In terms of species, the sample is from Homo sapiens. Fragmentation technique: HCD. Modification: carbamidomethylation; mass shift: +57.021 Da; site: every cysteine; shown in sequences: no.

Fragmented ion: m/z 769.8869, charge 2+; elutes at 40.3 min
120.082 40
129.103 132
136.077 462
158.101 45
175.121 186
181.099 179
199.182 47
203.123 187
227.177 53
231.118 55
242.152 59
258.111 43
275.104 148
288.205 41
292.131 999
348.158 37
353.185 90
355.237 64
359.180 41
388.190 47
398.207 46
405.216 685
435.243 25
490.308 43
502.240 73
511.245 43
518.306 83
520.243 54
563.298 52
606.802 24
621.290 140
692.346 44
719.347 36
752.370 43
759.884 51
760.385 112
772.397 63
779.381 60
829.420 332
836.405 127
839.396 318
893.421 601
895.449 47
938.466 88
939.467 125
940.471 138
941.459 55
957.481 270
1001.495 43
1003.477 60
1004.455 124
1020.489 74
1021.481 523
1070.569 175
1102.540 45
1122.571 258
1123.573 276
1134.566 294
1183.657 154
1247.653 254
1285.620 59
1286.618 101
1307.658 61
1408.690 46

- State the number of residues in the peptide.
  The peptide is 13 residues long.

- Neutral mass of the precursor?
  1537.759 Da, where the mass equals 2 times (m/z − 1.00728).

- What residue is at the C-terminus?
  Arginine [R].

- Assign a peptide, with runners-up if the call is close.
  YQLLQGGSEQM(+15.99)LR, probability 99%

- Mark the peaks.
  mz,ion
136.077,Imm-Y
175.121,y1
199.182,int LL-CO
227.177,int LL
242.152,int QL
258.111,int EQ
275.104,b2-NH3
288.205,y2
292.131,b2
355.237,int QLL
388.190,b3-NH3
405.216,b3
435.243,y3
490.308,a4
502.240,y9-H2O 2+
511.245,y9 2+
518.306,b4
563.298,y4
692.346,y5
772.397,y7-CH4SO
779.381,y6
829.420,b8-H2O
836.405,y7
893.421,y8
957.481,y9-CH4SO
1003.477,y9-H2O
1004.455,y9-NH3
1021.481,y9
1070.569,y10-CH4SO
1134.566,y10
1183.657,y11-CH4SO
1247.653,y11

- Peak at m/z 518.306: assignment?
  m/z 518.306 is b4: the first 4 residues (YQLL), charge 1+.

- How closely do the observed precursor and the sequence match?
  From the calculated m/z, 769.8852, an error of +2.2 ppm follows.

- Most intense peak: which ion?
  Ion b2 is the peak at m/z 292.131: the first 2 residues (YQ), charge 1+.

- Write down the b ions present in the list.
  b2, b3 and b4.